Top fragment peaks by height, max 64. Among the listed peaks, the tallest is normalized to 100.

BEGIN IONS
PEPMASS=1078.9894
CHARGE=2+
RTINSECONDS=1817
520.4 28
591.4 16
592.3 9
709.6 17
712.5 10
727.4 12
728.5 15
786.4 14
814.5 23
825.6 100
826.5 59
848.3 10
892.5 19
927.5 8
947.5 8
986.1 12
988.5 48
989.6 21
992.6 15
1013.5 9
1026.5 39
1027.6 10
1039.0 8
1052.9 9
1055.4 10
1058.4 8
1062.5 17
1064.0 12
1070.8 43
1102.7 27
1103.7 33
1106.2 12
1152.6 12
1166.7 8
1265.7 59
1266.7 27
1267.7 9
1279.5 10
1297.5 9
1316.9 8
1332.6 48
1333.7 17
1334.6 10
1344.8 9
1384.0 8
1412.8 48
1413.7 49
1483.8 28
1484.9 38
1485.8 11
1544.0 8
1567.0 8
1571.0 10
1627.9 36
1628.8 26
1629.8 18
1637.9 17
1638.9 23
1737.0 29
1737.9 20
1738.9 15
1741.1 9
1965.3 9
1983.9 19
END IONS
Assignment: TGEEIGSAFYNYPHAVMDR
P(correct): 99%
Elemental formula: C95H137N25O31S
Theoretical neutral mass: 2155.9633 Da
Precursor mass error: +0.4 ppm
Matched intensity: 59%
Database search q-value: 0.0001
Taxon: Eubacterium limosum
Order taken from the database: T1-E4, G6-S7, M17-R19
Assigned peaks: 520.4 -> y4; 591.4 -> y5; 727.4 -> b8-H2O; 728.5 -> y6; 814.5 -> y14++; 825.6 -> y7; 826.5 -> y7 M+1; 892.5 -> b9; 988.5 -> y8; 989.6 -> y8 M+1; 1102.7 -> y9; 1152.6 -> b11-NH3; 1265.7 -> y10; 1266.7 -> y10 M+1; 1332.6 -> b12; 1333.7 -> b12 M+1; 1412.8 -> y11; 1413.7 -> y11 M+1; 1483.8 -> y12; 1627.9 -> y14; 1628.8 -> y14 M+1; 1637.9 -> b15; 1737.0 -> b16; 1737.9 -> b16 M+1; 1741.1 -> y15

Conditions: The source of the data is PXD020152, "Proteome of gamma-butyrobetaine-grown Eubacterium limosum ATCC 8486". The material is from Eubacterium limosum. Sample details: strain: ATCC 8486; genome: CP019962.1; material: cells; treatment: gamma-butyrobetaine as growth substrate; dose: 50 mM; medium: defined anaerobic low salt medium. enzyme=trypsin. Measurements were performed with Orbitrap Fusion as the instrument. Fragment masses are of low resolution, good to about 0.5 m/z.